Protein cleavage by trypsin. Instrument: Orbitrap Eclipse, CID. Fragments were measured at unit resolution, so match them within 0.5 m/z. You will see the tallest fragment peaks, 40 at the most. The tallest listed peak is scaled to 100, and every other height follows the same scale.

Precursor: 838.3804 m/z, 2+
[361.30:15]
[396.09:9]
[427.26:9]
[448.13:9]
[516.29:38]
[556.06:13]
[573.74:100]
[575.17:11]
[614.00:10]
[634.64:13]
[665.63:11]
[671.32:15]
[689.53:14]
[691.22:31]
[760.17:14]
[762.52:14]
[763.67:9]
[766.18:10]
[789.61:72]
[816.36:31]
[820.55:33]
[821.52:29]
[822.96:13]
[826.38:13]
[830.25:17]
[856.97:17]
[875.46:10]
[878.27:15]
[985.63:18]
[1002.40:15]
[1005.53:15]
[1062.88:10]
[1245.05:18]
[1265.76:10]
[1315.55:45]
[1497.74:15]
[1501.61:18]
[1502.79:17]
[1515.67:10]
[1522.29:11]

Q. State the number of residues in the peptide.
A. Number of residues: 16.

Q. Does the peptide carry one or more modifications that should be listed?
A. Yes - acetylation on the N-terminus.

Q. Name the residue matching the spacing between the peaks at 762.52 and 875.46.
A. Gap: 112.94 | Match: leucine or isoleucine (L/I) | Residue mass: 113.08

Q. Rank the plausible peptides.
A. (ac)-AATEDDRLAGSGEGER
How sure: confident

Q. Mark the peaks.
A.
361.30 y3
516.29 y10^2
573.74 y11^2
691.22 y7
762.52 y8
830.25 precursor-NH3^2
875.46 y9
985.63 b9
1315.55 b13
1501.61 b15
1502.79 b15+i

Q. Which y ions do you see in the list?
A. y3, y7, y8, y9, y10 and y11.